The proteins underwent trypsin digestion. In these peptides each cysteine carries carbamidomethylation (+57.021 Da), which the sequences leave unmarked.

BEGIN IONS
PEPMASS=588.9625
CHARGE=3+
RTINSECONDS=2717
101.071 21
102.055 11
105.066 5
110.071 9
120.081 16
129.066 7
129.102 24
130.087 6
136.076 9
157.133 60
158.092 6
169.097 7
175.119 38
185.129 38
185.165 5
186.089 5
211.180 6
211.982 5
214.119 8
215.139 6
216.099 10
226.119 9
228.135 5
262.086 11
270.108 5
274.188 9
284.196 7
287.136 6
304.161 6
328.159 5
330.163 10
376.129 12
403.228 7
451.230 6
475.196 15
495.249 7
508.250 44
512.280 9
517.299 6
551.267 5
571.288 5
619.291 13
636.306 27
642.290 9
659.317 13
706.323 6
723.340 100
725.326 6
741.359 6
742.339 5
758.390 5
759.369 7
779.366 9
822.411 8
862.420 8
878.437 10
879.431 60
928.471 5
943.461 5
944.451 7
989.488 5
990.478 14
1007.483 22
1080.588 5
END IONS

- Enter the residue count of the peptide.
  The peptide is 16 residues long.

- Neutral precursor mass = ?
  1763.866 Da, the result of (m/z minus 1.00728) times 3.

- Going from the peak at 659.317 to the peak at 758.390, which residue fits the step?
  A residue mass of 99.068, that of valine (V), matches the observed gap of 99.073.

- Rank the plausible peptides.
  1) ALVNNM(+15.99)VQGVSQGFER, probability 0.99

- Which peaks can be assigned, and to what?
  y6+ at 723.340; a2+ at 157.133; y8+ at 879.431; y4+ at 508.250; b2+ at 185.129; y1+ at 175.119; y5+ at 636.306; y9+ at 1007.483; imm. Q at 101.071; imm. F at 120.081; int. VNNM(+15.99) at 475.196; y9-NH3+ at 990.478; y5-NH3+ at 619.291; b6+ at 659.317; int. NNM(+15.99) at 376.129; imm. E at 102.055; int. NM(+15.99) at 262.086; int. SQ at 216.099; b5+ at 512.280; b6-NH3+ at 642.290; y3++ at 226.119; y8-NH3+ at 862.420; int. VN at 214.119; y7+ at 822.411; b3+ at 284.196; b5-NH3+ at 495.249; y2+ at 304.161; y1-NH3+ at 158.092; y3+ at 451.230; y2-NH3+ at 287.136; y6-NH3+ at 706.323; b7-NH3+ at 741.359; b7+ at 758.390; y9-H2O+ at 989.488; b9+ at 943.461; int. VQ at 228.135; int. VNN at 328.159; int. QG at 186.089

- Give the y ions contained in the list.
  y1, y2, y3, y4, y5, y6, y7, y8 and y9.

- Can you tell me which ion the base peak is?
  Assignment for m/z 723.340: y6+, i.e. the last 6 residues (SQGFER), charge 1+.

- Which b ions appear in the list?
  b2, b3, b5, b6, b7 and b9.